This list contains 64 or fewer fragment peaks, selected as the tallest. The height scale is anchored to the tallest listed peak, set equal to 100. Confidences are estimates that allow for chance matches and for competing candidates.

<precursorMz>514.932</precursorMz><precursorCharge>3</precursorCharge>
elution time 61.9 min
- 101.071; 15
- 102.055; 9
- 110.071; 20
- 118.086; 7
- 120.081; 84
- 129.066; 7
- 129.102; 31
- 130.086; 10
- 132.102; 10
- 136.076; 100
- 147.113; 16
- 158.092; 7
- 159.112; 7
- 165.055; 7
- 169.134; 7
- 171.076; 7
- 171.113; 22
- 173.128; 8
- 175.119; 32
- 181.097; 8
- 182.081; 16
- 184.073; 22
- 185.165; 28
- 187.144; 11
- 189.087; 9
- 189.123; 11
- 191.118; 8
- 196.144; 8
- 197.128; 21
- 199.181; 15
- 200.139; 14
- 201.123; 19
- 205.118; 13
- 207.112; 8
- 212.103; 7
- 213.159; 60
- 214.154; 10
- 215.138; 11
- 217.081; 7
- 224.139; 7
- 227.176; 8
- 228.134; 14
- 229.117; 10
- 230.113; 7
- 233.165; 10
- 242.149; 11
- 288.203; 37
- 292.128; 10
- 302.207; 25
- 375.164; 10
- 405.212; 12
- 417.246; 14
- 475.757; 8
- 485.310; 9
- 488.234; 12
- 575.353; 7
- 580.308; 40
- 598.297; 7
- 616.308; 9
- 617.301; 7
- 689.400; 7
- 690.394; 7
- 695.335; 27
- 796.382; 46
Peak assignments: a1 (101.07) | imm(E) (102.06) | imm(Y) (136.08) | y1-NH3 (158.09) | y1 (175.12) | a2 (214.15) | b2-H2O (224.14) | b2 (242.15) | y2 (288.20) | b3 (405.21) | y3 (417.25) | y4 (580.31) | b5-H2O (616.31) | y5 (695.34) | y6 (796.38)
Match: QLYQTLTDYEIR (confidence 99%)
PTMs: none
Elemental formula: C69H107N17O23
Calculated monoisotopic mass: 1541.7726 Da
Backbone bonds with an ion: 8 of 11
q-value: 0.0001
Source protein: Casein kinase II subunit alpha (CkIIalpha, P08181)
Location: 121-132
Residues whose order the peaks leave open: Q1-L2, Q4-L6

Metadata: The material is from Drosophila melanogaster. Enzyme: trypsin. The instrument in this experiment was Q Exactive; ions were fragmented by HCD.